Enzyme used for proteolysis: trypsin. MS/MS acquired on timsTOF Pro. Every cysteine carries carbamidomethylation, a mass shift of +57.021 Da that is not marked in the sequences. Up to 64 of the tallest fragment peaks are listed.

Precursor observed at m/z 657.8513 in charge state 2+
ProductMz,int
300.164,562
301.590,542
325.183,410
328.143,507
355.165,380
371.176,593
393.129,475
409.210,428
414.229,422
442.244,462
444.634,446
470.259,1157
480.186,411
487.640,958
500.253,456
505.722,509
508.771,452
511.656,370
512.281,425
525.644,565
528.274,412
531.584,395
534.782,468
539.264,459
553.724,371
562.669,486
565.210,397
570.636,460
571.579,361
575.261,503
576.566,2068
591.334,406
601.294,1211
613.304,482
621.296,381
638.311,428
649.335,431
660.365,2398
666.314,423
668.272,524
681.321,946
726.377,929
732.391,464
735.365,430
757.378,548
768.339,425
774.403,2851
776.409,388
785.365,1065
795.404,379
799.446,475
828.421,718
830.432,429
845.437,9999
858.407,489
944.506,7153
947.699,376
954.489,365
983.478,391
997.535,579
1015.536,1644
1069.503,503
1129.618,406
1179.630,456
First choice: ADLAVANANAASVK (0.90)
Modifications: none; Monoisotopic mass: 1313.6939 Da; Mass error: -4.5 ppm; Bonds covered: 7 of 13; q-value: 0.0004; Residues whose order the peaks leave open: A1-L3, N9-S12, V13-K14
What each peak is:
y9-H2O++ 414.229
b5 470.259
b7-NH3 638.311
p-NH3++ 649.335
y7 660.365
b8 726.377
y8-NH3 757.378
y8 774.403
y9-NH3 828.421
y9 845.437
y10 944.506
y11-H2O 997.535
y11 1015.536
b12 1069.503